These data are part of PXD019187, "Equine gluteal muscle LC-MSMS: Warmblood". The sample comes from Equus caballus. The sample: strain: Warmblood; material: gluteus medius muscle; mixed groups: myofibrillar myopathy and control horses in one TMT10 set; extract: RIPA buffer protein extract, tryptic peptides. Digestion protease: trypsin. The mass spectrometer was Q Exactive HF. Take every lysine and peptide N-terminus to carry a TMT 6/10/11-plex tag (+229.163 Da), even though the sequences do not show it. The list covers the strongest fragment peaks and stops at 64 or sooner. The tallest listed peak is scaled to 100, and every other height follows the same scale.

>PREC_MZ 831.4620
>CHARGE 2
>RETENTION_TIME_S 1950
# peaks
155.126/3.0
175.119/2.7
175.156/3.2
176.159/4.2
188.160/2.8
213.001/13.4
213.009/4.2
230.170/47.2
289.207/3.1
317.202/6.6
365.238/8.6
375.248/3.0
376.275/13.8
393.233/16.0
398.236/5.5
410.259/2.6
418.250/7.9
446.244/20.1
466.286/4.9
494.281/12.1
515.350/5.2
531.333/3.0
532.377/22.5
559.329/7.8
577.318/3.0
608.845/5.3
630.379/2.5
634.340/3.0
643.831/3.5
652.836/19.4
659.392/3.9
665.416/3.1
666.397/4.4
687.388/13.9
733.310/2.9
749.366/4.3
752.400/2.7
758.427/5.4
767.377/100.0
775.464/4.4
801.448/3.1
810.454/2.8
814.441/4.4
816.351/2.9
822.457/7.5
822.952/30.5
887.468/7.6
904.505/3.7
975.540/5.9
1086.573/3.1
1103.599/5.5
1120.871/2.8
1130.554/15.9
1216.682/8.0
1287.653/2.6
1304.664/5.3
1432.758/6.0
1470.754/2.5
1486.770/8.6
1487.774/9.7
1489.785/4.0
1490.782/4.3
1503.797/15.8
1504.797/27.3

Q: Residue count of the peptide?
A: 10 residues in total.

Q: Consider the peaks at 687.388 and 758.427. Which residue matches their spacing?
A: Gap of 71.039 observed, consistent with residue mass 71.037 for alanine (A).

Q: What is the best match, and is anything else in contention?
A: SEIQAEQDRK - 0.99

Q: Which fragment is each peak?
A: 230.170 intact tag, 822.952 prec-NH3++, 532.377 y2+, 446.244 b2+, 1130.554 b8+, 687.388 b4+, 376.275 y1+, 1216.682 y8+, 418.250 a2+, 559.329 b3+, 887.468 b6+, 822.457 prec-H2O++, 317.202 b1+, 975.540 y6+, 1103.599 y7+, 758.427 b5+, 608.845 y8++, 515.350 y2-NH3+, 775.464 y4+, 659.392 a4+, 904.505 y5+, 643.831 b9++, 1086.573 y7-NH3+, 289.207 a1+, 531.333 a3+, 630.379 y3-NH3+

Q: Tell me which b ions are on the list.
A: b1, b2, b3, b4, b5, b6, b8 and b9.

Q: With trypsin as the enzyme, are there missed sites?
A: Total missed: 1 (after R9).